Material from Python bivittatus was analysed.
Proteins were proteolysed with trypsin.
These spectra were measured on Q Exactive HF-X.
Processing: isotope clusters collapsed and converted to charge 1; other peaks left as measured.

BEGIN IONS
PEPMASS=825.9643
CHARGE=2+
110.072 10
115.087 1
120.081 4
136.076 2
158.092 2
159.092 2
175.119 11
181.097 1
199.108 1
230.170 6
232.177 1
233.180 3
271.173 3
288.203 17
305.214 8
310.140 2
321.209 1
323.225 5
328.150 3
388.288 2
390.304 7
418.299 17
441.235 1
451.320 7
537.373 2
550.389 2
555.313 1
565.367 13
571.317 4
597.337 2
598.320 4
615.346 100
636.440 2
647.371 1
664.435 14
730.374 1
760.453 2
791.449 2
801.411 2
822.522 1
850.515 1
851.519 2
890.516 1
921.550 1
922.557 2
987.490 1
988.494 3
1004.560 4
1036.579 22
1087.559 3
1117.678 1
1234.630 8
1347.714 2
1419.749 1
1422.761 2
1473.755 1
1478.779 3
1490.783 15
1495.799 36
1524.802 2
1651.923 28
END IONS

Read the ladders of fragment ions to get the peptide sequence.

Since the precursor at m/z 825.9643 has charge 2+, its neutral mass is 1649.914 Da.

y series, read from the C-terminus, beginning at water plus a proton (19.018):
y1 175.119: +156.101 = R
y2 288.203: +113.084 = L/I
y 615.346: +327.143 = a gap, left open
y 730.374: +115.028 = D
y 801.411: +71.037 = A
y 987.490: +186.079 = W
Last y -> MH+ (whole peptide): 663.43 = a gap, left open

The b ions, taken from the N-terminus, build up from a proton (1.007):
b1 418.299: +417.292 = L/I with the terminal +304.21
b2 565.367: +147.068 = F
b3 664.435: +99.068 = V
b4 850.515: +186.080 = W
b5 921.550: +71.035 = A
b6 1036.579: +115.029 = D

Together the steps give (tmtpro)-LFVWAD[gap 327.143]LR, with each open stretch written as its mass. L is written for L/I.

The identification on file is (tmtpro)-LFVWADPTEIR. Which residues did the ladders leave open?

Gap 327.143 -> PTE (327.143)
Total: 1649.910 Da calculated, 1649.914 Da from the precursor.

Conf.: 99%
Peak labels:
| m/z | ion |
|---|---|
| 120.08 | imm F |
| 158.09 | y1-NH3 |
| 159.09 | imm W |
| 175.12 | y1 |
| 181.10 | int PT-H2O |
| 199.11 | int PT |
| 271.17 | y2-NH3 |
| 288.20 | y2 |
| 305.21 | whole tag |
| 310.14 | int PTE-H2O |
| 328.15 | int PTE |
| 390.30 | a1 |
| 418.30 | b1 |
| 441.24 | int PTEI |
| 537.37 | a2 |
| 565.37 | b2 |
| 597.34 | y5-H2O |
| 598.32 | y5-NH3 |
| 615.35 | y5 |
| 636.44 | a3 |
| 664.44 | b3 |
| 730.37 | y6 |
| 801.41 | y7 |
| 822.52 | a4 |
| 850.52 | b4 |
| 921.55 | b5 |
| 987.49 | y8 |
| 1036.58 | b6 |